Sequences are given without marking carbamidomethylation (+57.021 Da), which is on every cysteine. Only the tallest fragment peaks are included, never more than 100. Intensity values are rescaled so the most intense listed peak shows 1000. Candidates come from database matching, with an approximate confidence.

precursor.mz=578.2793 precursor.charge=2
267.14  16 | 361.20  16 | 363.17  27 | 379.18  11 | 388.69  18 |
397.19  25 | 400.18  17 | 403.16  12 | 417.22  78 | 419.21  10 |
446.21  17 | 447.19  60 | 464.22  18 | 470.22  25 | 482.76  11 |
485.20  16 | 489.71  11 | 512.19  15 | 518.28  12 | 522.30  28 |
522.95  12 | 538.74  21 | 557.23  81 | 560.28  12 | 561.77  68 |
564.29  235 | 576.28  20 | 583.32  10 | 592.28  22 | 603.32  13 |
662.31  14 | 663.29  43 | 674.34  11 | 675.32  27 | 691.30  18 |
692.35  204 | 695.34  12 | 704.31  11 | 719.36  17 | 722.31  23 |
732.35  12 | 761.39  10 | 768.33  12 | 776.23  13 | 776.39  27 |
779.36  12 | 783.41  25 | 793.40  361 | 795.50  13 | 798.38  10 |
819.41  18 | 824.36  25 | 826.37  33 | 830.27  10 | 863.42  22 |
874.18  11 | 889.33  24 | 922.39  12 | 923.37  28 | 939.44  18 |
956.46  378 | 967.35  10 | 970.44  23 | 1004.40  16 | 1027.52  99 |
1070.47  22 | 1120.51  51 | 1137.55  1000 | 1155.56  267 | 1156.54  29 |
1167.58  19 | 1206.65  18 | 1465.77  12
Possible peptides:
1. QAYTQFGGQR [0.99]
Formula: C50H74N16O16
Monoisotopic mass: 1154.5469 Da
Share of listed intensity explained: 45%
Bonds covered: 5 of 9
Fragment annotation: 363.17 -> b3, 388.69 -> y7-NH3++, 417.22 -> y4, 446.21 -> b4-H2O, 447.19 -> b4-NH3, 464.22 -> b4, 470.22 -> y8-NH3++, 564.29 -> y5, 592.28 -> b5, 675.32 -> y6-NH3, 692.35 -> y6, 722.31 -> b6-NH3, 793.40 -> y7, 939.44 -> y8-NH3, 956.46 -> y8, 1155.56 -> precursor

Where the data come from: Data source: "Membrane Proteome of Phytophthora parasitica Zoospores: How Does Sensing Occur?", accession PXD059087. The sample originates from Phytophthora nicotianae. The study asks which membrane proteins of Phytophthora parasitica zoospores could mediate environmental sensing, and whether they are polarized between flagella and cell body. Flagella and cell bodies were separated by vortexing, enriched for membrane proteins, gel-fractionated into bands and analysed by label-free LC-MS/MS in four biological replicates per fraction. Sample details: material: zoospore flagella membrane fraction; time: zoospore stage; medium: V8 liquid medium, then 2% water agar for 7 days, zoospores released in water; extract: membrane-enriched (Mem-PER), SDS-PAGE gel band in-gel tryptic digest. Digestion of the proteins employed trypsin. The mass spectrometer used for acquisition was timsTOF Pro.